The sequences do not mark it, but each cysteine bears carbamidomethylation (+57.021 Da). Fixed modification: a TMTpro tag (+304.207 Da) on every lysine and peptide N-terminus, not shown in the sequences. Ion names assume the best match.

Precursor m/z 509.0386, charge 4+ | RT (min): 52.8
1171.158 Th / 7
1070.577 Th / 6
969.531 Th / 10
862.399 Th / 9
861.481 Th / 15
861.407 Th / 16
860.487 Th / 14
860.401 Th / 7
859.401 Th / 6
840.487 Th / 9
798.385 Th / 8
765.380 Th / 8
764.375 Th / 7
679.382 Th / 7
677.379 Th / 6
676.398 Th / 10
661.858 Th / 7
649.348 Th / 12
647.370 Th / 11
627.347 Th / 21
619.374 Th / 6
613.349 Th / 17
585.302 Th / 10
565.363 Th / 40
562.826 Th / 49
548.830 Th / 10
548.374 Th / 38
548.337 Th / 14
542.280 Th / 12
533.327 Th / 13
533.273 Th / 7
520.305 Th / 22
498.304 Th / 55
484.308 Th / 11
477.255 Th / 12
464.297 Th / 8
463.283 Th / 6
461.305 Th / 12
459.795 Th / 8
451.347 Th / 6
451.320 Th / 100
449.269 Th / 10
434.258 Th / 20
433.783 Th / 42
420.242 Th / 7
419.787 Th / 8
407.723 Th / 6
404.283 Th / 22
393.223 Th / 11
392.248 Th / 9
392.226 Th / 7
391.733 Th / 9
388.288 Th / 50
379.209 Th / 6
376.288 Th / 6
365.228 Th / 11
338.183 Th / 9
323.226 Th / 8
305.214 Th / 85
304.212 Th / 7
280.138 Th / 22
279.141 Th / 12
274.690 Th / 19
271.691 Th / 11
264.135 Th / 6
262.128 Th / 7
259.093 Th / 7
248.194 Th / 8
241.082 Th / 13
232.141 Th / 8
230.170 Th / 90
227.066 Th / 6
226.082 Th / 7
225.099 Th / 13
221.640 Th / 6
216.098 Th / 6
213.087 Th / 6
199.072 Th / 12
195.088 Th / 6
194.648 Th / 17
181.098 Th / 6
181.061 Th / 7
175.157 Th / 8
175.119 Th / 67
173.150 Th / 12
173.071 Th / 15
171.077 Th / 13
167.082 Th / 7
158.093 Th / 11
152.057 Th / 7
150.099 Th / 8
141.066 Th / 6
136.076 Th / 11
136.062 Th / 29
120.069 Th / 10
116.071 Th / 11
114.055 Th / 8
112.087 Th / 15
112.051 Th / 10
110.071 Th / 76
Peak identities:
ion	m/z
y1 +K	451.320
y2 +N	565.363
b1 +E	434.258
b2^2 +K	433.783
b3^2 +E	498.304
b4^2 +E	562.826
b5^2 +E	627.347
y2-NH3	548.337
y3-NH3	676.398
b6-H2O^2	661.858
intact tag	305.214
Best match: EKEEESQNK (prob. 0.99)
PTMs: only the fixed ones
Chemical formula: C68[13C]21H148N16[15N]6O30
Backbone bonds with an ion: 7 of 8
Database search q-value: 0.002
From protein: Uveal autoantigen with coiled-coil domains and ankyrin repeats (UACA, Q9BZF9)
Neutral mass: 2032.125 Da
Residues the ladder does not order: S6-Q7

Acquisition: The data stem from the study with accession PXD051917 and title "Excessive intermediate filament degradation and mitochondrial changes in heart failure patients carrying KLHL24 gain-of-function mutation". Organism: Homo sapiens. enzyme=trypsin. For these measurements the instrument was Orbitrap Exploris 480 and fragmentation was done by HCD.